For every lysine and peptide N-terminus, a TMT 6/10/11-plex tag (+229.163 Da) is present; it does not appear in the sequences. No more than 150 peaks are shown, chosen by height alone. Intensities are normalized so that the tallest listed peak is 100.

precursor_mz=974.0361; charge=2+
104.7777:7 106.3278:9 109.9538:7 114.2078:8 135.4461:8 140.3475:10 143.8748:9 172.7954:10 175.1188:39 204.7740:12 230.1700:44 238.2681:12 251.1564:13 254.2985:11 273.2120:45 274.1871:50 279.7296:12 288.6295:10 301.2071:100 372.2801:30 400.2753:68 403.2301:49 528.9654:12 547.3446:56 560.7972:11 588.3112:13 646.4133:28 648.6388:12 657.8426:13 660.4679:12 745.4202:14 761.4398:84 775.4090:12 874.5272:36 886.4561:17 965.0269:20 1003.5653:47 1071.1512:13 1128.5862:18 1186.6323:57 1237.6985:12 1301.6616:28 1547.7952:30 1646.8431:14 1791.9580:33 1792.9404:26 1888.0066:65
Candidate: AVFVDLEP(+15.99)TVIDEVR (70%)
Neutral mass: 1946.058 Da
Assigned peaks:
ion	m/z
y_1	175.1188
tag ion	230.1700
a_1	273.2120
y_2	274.1871
b_1	301.2071
a_2	372.2801
b_2	400.2753
y_3	403.2301
b_3	547.3446
b_4	646.4133
b_5	761.4398
b_6	874.5272
prec-H2O(2+)	965.0269
b_7	1003.5653
y_10	1186.6323
y_11	1301.6616
y_13	1547.7952

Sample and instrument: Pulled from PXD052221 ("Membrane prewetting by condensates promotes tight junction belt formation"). The sample comes from Canis lupus familiaris. The sample: strain: MDCK-II. The digestion used trypsin. The measurements were made on Orbitrap Fusion Lumos.